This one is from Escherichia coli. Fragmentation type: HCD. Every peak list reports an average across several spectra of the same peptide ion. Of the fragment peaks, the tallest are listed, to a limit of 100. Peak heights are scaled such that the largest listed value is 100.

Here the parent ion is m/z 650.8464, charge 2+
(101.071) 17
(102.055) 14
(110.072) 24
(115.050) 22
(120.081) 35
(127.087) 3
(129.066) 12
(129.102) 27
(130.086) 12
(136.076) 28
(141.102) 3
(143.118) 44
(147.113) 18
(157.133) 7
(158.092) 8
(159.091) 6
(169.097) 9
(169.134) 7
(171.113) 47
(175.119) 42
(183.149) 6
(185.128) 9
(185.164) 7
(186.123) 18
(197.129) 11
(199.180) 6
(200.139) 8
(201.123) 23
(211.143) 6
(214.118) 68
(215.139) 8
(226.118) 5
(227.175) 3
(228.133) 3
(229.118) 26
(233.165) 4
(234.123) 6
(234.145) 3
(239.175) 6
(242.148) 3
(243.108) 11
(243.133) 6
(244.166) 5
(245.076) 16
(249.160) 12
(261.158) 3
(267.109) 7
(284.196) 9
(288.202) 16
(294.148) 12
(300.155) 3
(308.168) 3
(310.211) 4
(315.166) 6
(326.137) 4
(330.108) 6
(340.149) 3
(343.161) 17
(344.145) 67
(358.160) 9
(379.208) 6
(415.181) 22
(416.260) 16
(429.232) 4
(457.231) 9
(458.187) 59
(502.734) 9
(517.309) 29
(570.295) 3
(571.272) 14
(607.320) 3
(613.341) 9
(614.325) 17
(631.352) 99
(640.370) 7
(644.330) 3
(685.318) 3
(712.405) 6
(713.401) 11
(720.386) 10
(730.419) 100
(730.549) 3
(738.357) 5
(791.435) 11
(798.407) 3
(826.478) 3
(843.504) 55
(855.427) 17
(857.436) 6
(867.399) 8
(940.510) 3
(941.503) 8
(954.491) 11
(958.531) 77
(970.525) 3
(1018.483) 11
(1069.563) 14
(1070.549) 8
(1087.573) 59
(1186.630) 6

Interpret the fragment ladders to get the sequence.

The 2+ precursor at m/z 650.8464 corresponds to a neutral mass of 1299.678 Da.

y series (read from the C-terminus; start 19.018, water plus a proton):
y1 175.119: +156.101 = R
y2 288.202: +113.083 = L/I
y3 416.260: +128.058 = Q
y4 517.309: +101.049 = T
y5 631.352: +114.043 = N
y6 730.419: +99.067 = V
y7 843.504: +113.085 = L/I
y8 958.531: +115.027 = D
y9 1087.573: +129.042 = E
From the last y ion to the intact peptide (MH+): 213.11 = a gap (could be G + R, or N + V, in either order)

Beginning at a proton (1.007), read the b ions from the N-terminus:
b? 115.050: +114.043 = tentatively N, or G + G
b? 214.118: +99.068 = V
b? 343.161: +129.043 = E
b? 458.187: +115.026 = D
b? 571.272: +113.085 = L/I

From these steps alone: {114.043}VEDLVNTQLR. L = Leu or Ile.

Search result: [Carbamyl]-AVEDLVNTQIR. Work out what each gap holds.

114.043 Da is [Carbamyl]-A, whose residues add up to 114.043.
The peptide's calculated mass is 1299.678 Da.

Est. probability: 0.99
Labelled peaks: 175.119 [y1] | 288.202 [y2] | 416.260 [y3] | 517.309 [y4] | 631.352 [y5] | 730.419 [y6] | 843.504 [y7] | 958.531 [y8] | 1087.573 [y9] | 115.050 [b1] | 214.118 [b2] | 343.161 [b3] | 458.187 [b4] | 571.272 [b5] | 158.092 [y1-NH3] | 613.341 [y5-H2O] | 614.325 [y5-NH3] | 712.405 [y6-H2O] | 826.478 [y7-NH3] | 941.503 [y8-NH3] | 1069.563 [y9-H2O] | 1070.549 [y9-NH3] | 186.123 [a2] | 315.166 [a3] | 201.123 [int. VE-CO] | 229.118 [int. VE] | 242.148 [int. QI] | 245.076 [int. ED] | 326.137 [int. VED-H2O] | 340.149 [int. EDL-H2O] | 344.145 [int. VED] | 358.160 [int. EDL] | 457.231 [int. VEDL] | 101.071 [imm Q] | 102.055 [imm E]